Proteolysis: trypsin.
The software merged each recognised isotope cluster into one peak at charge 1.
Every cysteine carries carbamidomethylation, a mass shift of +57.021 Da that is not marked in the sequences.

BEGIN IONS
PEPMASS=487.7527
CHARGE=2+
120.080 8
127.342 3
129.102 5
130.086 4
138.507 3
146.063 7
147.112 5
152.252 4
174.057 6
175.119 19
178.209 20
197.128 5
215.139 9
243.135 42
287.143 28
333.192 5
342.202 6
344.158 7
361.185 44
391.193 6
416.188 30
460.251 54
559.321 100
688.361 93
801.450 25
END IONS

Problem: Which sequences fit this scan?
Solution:
#1 (+42.01)-MLEVVGER	99%

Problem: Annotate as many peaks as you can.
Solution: [(146.063, "a1"), (174.057, "b1"), (175.119, "y1"), (215.139, "internal LE-CO"), (243.135, "internal LE"), (287.143, "b2"), (342.202, "internal LEV"), (344.158, "y3-NH3"), (361.185, "y3"), (416.188, "b3"), (460.251, "y4"), (559.321, "y5"), (688.361, "y6"), (801.450, "y7")]

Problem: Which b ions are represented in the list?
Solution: b1, b2 and b3.

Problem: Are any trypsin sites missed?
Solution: Zero.

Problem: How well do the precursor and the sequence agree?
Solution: Calculated m/z 487.7524 implies an error of +0.6 ppm.